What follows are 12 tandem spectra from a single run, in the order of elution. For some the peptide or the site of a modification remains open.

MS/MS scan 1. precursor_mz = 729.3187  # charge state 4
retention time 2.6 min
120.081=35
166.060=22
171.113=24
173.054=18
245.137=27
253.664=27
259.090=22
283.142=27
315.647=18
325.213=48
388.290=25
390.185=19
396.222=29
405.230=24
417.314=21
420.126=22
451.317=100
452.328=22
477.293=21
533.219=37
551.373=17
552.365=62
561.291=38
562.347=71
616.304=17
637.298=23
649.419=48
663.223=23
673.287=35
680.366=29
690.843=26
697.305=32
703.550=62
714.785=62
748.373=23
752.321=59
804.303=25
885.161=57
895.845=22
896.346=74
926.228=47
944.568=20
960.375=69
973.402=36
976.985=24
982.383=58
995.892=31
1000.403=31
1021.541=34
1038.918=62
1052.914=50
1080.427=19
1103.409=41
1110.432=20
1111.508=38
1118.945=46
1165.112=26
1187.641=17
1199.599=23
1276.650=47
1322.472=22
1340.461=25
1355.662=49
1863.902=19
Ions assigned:
451.317,y1 +K[TMTpro]
552.365,y2 +T
649.419,y3 +P
325.213,y3++
405.230,y4++ +C[Carbamidomethyl]
748.373,y10++
637.298,b3 +[TMTpro]-C[Carbamidomethyl]DG
752.321,b4 +D
895.845,b12++
960.375,b13++ +E
995.892,b14++ +A
1052.914,b15++ +N
396.222,y4-H2O++
120.081,Imm-F
896.346,b12++ M+1
Interpretation: [TMTpro]-C[Carbamidomethyl]DGDFDC[Carbamidomethyl]EDRTDEANC[Carbamidomethyl]PTK[TMTpro] with an M+1 precursor (prob. 0.99)
Modified residues: a TMTpro tag on the N-terminus, carbamidomethylation on C1, carbamidomethylation on C7, carbamidomethylation on C16 and a TMTpro tag on K19
Molecular formula: C104[13C]14H183N29[15N]4O46S3
Monoisotopic mass: 2912.2508 Da
Bonds covered: 10 of 18
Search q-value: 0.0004
Organism: Homo sapiens

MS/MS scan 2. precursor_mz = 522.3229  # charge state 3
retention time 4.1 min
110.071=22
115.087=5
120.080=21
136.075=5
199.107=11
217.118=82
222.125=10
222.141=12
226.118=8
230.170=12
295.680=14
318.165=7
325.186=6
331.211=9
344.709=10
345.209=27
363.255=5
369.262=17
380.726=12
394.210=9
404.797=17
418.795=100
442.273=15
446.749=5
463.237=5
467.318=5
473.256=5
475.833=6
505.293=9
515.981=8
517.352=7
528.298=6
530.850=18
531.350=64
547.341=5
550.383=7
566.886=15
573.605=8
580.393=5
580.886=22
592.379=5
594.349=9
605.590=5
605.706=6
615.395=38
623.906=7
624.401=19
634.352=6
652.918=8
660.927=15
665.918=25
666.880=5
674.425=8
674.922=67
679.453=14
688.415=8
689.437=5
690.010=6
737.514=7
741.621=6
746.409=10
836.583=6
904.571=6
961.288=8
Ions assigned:
217.118,y2 +PT
318.165,y3 +T
737.514,b1 +[TMTpro]-K[TMTpro]
369.262,b1++
836.583,b2 +V
418.795,b2++
467.318,b3++ +P
531.350,b4++ +Q
580.886,b5++ +V
624.401,b6++ +S
674.922,b7++ +T
199.107,y2-H2O
615.395,b6-H2O++
665.918,b7-H2O++
226.118,int(PQ)
325.186,int(VPQ)
Interpretation: [TMTpro]-K[TMTpro]VPQVSTPT (prob. 0.99)
Modified residues: a TMTpro tag on the N-terminus and a TMTpro tag on K1
Molecular formula: C58[13C]14H123N13[15N]4O20
Monoisotopic mass: 1563.9481 Da
Bonds covered: 7 of 8
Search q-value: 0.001

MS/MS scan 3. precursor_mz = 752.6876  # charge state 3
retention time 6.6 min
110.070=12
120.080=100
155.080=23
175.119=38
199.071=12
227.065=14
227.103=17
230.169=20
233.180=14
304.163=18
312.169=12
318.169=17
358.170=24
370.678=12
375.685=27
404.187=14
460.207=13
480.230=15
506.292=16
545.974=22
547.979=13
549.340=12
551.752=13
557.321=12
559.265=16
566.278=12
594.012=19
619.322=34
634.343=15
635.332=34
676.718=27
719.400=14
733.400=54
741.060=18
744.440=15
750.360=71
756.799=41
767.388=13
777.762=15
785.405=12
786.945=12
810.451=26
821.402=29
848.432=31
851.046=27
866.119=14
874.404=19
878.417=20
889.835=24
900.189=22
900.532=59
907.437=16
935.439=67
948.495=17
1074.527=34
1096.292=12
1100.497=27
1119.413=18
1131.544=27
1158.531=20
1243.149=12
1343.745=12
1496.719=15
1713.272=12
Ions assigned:
175.119,y1 +R
304.163,y2 +E
619.322,y5 +LMA
635.332,b3 +[TMTpro]-DSQ
750.360,b4 +D
821.402,b5 +A
878.417,b6 +G
935.439,b7 +G
358.170,y3-NH3
120.080,Imm-F
Interpretation: [TMTpro]-DSQDAGGFGPEDRLMAER with an M+1 precursor (prob. 0.80); or anything else (prob. 0.20)

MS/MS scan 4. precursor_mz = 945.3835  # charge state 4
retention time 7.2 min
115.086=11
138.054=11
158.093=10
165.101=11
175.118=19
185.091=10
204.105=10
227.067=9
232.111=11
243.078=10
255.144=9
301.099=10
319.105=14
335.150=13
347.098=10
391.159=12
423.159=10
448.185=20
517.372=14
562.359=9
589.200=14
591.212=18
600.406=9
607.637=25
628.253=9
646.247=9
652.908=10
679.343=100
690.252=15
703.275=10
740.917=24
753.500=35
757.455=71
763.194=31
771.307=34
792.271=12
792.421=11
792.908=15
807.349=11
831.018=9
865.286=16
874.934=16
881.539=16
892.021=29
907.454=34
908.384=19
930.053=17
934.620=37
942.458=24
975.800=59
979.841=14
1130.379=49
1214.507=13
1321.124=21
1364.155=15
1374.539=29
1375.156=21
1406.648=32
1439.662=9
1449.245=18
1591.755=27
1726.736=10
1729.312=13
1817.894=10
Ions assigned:
175.118,y1 +R
335.150,y2 +C[Carbamidomethyl]
771.307,y6
1214.507,y10
1374.539,y11 +C[Carbamidomethyl]
679.343,b3 +[TMTpro]-C[Carbamidomethyl]VD
792.421,b4 +I
907.454,b5 +D
158.093,y1-NH3
319.105,int(C[Carbamidomethyl]GT)
391.159,int(DQF)
Interpretation: [TMTpro]-C[Carbamidomethyl]VDIDEC[Carbamidomethyl]GTEGANC[Carbamidomethyl]GADQFC[Carbamidomethyl]VNTEGSYEC[Carbamidomethyl]R with an M+1 precursor (prob. 0.85); or anything else (prob. 0.15)
Modified residues: a TMTpro tag on the N-terminus, carbamidomethylation on C1, carbamidomethylation on C7, carbamidomethylation on C14, carbamidomethylation on C20 and carbamidomethylation on C29
Molecular formula: C143[13C]7H230N42[15N]2O60S5
Monoisotopic mass: 3776.5078 Da
Bonds covered: 8 of 29
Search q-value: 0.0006
Organism: Homo sapiens

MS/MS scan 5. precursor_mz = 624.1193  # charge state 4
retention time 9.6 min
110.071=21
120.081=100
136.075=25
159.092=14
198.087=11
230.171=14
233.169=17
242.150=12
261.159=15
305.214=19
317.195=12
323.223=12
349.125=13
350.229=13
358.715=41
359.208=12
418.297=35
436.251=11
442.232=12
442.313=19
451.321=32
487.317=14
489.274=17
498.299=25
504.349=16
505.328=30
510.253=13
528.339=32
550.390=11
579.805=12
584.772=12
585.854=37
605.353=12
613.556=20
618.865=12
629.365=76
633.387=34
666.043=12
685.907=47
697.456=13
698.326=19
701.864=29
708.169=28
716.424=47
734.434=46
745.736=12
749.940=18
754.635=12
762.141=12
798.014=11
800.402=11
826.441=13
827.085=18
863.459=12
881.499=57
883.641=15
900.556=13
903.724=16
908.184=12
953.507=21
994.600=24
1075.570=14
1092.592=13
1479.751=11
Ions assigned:
451.321,y1 +K[TMTpro]
442.313,y2++ +K[TMTpro]
528.339,y4++ +GD
585.854,y5++ +D
629.365,y6++ +S
685.907,y7++ +L
749.940,y8++ +Q
418.297,b1 +[TMTpro]-L
505.328,b2 +S
633.387,b3 +Q
734.434,b4 +T
881.499,b5 +F
994.600,b6 +L
487.317,b2-H2O
716.424,b4-H2O
242.150,int(LQ)
261.159,int(FL)
605.353,int(GDK[TMTpro])
120.081,Imm-F
305.214,whole tag
Interpretation: [TMTpro]-LSQTFLQLSDGDK[TMTpro]K[TMTpro] with an M+1 precursor (prob. 0.99)
Modified residues: a TMTpro tag on the N-terminus, a TMTpro tag on K13 and a TMTpro tag on K14
Molecular formula: C93[13C]21H189N21[15N]6O33
Monoisotopic mass: 2491.4468 Da
Bonds covered: 12 of 13
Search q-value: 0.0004
Organism: Homo sapiens

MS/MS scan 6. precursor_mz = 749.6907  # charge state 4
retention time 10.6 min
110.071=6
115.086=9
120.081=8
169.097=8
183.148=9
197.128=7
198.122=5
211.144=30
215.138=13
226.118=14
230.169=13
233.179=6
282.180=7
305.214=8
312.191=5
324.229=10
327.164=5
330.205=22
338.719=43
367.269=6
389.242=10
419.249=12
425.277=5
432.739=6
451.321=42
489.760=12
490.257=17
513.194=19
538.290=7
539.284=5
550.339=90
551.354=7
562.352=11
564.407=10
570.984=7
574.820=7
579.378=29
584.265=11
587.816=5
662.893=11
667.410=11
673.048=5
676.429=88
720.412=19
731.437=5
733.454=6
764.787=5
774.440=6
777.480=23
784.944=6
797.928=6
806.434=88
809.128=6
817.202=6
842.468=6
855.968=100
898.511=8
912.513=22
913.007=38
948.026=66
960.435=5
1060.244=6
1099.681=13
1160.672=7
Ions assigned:
451.321,y1 +K[TMTpro]
579.378,y2 +Q
676.429,y3 +P
338.719,y3++
777.480,y4 +T
389.242,y4++
419.249,b1 +[TMTpro]-N
1099.681,b4 +FTK[TMTpro]
550.339,b4++
662.893,b6++ +PQ
720.412,b7++ +D
806.434,b9++ +GD
855.968,b10++ +V
912.513,b11++ +I
948.026,b12++ +A
562.352,y2-NH3
330.205,y3-NH3++
797.928,b9-NH3++
169.097,int(AP)
183.148,int(PL-CO)
197.128,int(IT-H2O)
198.122,int(PQ-CO)
211.144,int(PL)
215.138,int(IT)
226.118,int(PQ)
282.180,int(IAP)
312.191,int(ITP)
324.229,int(PLI)
327.164,int(TPQ)
425.277,int(PLIT)
513.194,int(PQDGD)
120.081,Imm-F
305.214,whole tag
913.007,b11++ M+1
Interpretation: [TMTpro]-NFTK[TMTpro]PQDGDVIAPLITPQK[TMTpro] with an M+1 precursor (prob. 0.99)
Modified residues: a TMTpro tag on the N-terminus, a TMTpro tag on K4 and a TMTpro tag on K19
Molecular formula: C118[13C]21H227N27[15N]6O38
Monoisotopic mass: 2993.7371 Da
Bonds covered: 12 of 18
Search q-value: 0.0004
Organism: Homo sapiens

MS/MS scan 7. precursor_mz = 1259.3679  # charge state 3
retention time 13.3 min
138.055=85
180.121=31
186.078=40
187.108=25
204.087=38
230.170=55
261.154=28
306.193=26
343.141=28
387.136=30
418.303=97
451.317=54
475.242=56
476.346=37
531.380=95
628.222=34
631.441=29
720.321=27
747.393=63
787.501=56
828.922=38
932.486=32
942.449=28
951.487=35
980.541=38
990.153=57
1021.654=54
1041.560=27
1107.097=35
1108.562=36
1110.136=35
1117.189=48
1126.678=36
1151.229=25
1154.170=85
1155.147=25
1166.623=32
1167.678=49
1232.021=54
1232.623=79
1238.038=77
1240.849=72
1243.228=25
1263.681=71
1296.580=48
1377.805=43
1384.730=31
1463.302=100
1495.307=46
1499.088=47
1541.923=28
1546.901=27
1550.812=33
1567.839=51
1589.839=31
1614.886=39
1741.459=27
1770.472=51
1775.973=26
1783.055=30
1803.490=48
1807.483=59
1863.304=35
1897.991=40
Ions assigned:
451.317,y1 +K[TMTpro]
1166.623,y7
1263.681,y8 +P
1546.901,y11 +GIL
418.303,b1 +[TMTpro]-L
531.380,b2 +I
787.501,b4 +QQ
1589.839,b26-NH3++
631.441,a3
Interpretation: [TMTpro]-LIQQPQNASM[Oxidation]FVNRPALGILPPENFVEK[TMTpro] with an M+1 precursor (prob. 0.60); or [TMTpro]-LIQQP[Oxidation]QNASMFVNRPALGILPPENFVEK[TMTpro] with an M+1 precursor (prob. 0.10); or [TMTpro]-LIQQPQNASMFVNRP[Oxidation]ALGILPPENFVEK[TMTpro] with an M+1 precursor (prob. 0.05); or anything else (prob. 0.25)

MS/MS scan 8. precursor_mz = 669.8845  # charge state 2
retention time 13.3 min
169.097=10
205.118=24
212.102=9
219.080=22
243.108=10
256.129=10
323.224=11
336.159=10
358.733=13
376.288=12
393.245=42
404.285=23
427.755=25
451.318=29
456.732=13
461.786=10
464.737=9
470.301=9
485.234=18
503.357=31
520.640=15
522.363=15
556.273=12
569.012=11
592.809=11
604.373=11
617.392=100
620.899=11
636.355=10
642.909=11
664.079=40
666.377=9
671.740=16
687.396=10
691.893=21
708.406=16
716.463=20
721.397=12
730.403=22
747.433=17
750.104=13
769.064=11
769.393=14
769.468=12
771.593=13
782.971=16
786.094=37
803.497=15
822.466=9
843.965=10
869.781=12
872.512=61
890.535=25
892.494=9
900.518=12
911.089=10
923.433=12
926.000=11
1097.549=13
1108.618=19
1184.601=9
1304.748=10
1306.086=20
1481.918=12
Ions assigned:
205.118,y2 +SV
336.159,y3 +M
404.285,b1 +[TMTpro]-V
503.357,b2 +V
617.392,b3 +N
716.463,b4 +V
803.497,b5 +S
890.535,b6 +S
872.512,b6-H2O
376.288,a1
Interpretation: [TMTpro]-VVNVSSIMSV (prob. 0.99)
Modified residues: a TMTpro tag on the N-terminus
Molecular formula: C52[13C]7H104N12[15N]2O18S
Monoisotopic mass: 1337.7549 Da
Bonds covered: 8 of 9
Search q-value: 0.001
Organism: Homo sapiens

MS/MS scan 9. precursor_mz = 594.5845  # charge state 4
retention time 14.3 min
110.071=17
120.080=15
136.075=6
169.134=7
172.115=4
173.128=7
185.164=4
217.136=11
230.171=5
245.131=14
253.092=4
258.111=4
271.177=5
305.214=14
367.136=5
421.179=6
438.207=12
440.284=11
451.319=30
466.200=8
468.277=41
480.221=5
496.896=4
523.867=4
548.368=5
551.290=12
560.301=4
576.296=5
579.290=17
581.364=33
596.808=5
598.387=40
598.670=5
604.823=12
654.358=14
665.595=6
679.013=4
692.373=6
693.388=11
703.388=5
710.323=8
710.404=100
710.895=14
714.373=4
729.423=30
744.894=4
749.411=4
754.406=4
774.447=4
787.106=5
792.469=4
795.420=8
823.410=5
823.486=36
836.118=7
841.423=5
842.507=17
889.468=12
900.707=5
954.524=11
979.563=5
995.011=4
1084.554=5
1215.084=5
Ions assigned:
451.319,y1 +K[TMTpro]
598.387,y2 +F
729.423,y3 +M
842.507,y4 +L
979.563,y5 +H
604.823,y7++ +ND
654.358,y8++ +V
710.895,y9++ +I
468.277,b1 +[TMTpro]-Y
581.364,b2 +I
710.404,b3 +E
823.486,b4 +L
954.524,b5 +M
440.284,a1
217.136,int(LM-CO)
245.131,int(LM)
253.092,int(DH)
367.136,int(NDH)
466.200,int(VNDH)
480.221,int(NDHL)
110.071,Imm-H
120.080,Imm-F
136.075,Imm-Y
305.214,whole tag
Interpretation: [TMTpro]-YIELMIVNDHLMFK[TMTpro] with an M+1 precursor (prob. 0.99)
Modified residues: a TMTpro tag on the N-terminus and a TMTpro tag on K14
Molecular formula: C98[13C]14H178N20[15N]4O27S2
Monoisotopic mass: 2373.3086 Da
Bonds covered: 12 of 13
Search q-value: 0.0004
Organism: Homo sapiens

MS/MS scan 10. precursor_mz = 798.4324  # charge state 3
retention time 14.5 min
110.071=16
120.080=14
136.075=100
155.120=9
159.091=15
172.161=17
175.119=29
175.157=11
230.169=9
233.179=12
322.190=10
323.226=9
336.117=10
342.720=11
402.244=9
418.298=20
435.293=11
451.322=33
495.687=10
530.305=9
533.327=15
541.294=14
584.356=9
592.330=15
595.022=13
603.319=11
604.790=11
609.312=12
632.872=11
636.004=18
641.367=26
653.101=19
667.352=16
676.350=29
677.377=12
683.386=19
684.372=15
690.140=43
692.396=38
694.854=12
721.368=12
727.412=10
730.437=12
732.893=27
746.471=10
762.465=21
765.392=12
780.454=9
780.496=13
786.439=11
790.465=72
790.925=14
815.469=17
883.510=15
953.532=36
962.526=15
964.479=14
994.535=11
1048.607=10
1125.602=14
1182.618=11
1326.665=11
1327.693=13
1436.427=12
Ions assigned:
175.119,y1 +R
402.244,y3 +NL
530.305,y4 +Q
815.469,y7 +TAI
962.526,y8 +F
1125.602,y9 +Y
1182.618,y10 +G
1326.665,y12 +GS
418.298,b1 +[TMTpro]-I
533.327,b2 +D
677.377,b4 +SG
790.465,b5 +L
953.532,b6 +Y
1048.607,b7-H2O
762.465,a5
120.080,Imm-F
136.075,Imm-Y
Interpretation: [TMTpro]-IDSGLYLGSGYFTAIQNLR with an M+1 precursor (prob. 0.99)
Modified residues: a TMTpro tag on the N-terminus
Molecular formula: C103[13C]7H171N25[15N]2O32
Monoisotopic mass: 2391.2759 Da
Bonds covered: 13 of 18
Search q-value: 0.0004
Organism: Homo sapiens

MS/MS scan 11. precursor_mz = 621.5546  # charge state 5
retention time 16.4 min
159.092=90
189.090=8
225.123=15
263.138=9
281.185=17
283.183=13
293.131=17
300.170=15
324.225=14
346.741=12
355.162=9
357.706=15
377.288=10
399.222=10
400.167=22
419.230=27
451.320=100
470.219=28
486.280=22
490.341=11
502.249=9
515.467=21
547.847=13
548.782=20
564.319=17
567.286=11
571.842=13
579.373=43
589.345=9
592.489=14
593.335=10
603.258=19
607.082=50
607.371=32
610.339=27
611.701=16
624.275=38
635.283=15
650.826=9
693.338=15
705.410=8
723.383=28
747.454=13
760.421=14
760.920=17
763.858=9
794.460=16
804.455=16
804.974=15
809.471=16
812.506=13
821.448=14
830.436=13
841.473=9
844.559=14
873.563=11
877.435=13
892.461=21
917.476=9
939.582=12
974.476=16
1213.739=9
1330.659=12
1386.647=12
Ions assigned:
451.320,y1 +K[TMTpro]
579.373,y2 +Q
346.741,y3++ +I
1213.739,y8
607.371,y8++
723.383,b4
804.455,b5-H2O
399.222,int(LIDG)
159.092,Imm-W
Interpretation: [TMTpro]-TTSEVWLIDGLSPWDPPVLIQK[TMTpro] with an M+1 precursor (prob. 0.30); or anything else (prob. 0.70)

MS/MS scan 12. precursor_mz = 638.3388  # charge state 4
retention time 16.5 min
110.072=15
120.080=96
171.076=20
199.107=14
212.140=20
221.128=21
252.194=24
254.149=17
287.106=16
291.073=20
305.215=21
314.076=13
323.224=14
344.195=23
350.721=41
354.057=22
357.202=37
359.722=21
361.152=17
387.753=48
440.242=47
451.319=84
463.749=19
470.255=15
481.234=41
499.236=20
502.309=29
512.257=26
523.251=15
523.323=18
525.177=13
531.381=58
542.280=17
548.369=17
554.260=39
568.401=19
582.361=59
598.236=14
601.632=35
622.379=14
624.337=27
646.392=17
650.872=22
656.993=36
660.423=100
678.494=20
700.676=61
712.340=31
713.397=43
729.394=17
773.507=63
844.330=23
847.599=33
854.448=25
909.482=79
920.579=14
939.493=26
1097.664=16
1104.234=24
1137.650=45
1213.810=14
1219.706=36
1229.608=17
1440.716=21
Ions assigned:
451.319,y1 +K[TMTpro]
582.361,y2 +M
713.397,y3 +M
357.202,y3++
939.493,y5 +PE
470.255,y5++
531.381,b2 +[TMTpro]-LL
660.423,b3 +E
773.507,b4 +L
920.579,b5 +F
361.152,int(LSC[Carbamidomethyl])
120.080,Imm-F
305.215,whole tag
Interpretation: [TMTpro]-LLELFTDLSC[Carbamidomethyl]NPEMMK[TMTpro] with an M+1 precursor (prob. 0.99)
Modified residues: a TMTpro tag on the N-terminus, carbamidomethylation on C10 and a TMTpro tag on K16
Molecular formula: C100[13C]14H187N21[15N]4O33S3
Monoisotopic mass: 2548.3236 Da
Bonds covered: 8 of 15
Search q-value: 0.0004
Organism: Homo sapiens

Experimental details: Origin (species): Homo sapiens. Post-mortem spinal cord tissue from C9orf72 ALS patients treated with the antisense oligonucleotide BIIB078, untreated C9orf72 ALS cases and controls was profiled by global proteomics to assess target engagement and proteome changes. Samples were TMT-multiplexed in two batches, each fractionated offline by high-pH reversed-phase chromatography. Conditions of this sample: run type: fraction series; material: spinal cord tissue; extract: high-pH reversed-phase peptide fraction; fraction: 23. The protease here was trypsin. Fragmentation was carried out by HCD, with Orbitrap Astral as the instrument.